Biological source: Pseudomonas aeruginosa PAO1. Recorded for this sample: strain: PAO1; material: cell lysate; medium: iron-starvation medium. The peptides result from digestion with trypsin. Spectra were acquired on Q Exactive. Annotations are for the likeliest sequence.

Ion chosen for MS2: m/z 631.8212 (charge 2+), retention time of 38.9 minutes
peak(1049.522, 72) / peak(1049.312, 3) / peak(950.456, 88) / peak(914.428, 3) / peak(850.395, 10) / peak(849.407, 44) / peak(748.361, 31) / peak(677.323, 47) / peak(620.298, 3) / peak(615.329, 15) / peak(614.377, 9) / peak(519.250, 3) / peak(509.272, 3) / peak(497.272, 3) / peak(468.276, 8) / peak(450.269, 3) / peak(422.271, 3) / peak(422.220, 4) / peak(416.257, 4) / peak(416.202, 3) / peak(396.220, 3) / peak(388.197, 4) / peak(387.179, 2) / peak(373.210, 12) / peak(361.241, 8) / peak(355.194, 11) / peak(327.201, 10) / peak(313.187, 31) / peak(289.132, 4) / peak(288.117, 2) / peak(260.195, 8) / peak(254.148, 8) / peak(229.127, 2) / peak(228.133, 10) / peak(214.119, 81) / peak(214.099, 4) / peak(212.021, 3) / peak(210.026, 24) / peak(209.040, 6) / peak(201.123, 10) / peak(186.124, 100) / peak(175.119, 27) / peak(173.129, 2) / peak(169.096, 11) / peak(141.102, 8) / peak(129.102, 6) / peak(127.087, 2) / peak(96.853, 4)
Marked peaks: int. VT-CO (173.129) | y1 (175.119) | a2 (186.124) | int. VT (201.123) | b2 (214.119) | b3 (313.187) | int. VTTA (373.210) | b4-H2O (396.220) | y8-H2O++ (416.202) | b5-H2O (497.272) | y4 (519.250) | y5 (620.298) | y6 (677.323) | y7 (748.361) | y8 (849.407) | y9 (950.456) | y10 (1049.522)
Sequence: NVVTTAGTTNER (0.99)
Molecular formula: C50H87N17O21; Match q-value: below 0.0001; Protein match: Probable binding protein component of ABC transporter (PA5082, Q9HUA1); Residues: 152-163; Measured neutral mass: 1261.628 Da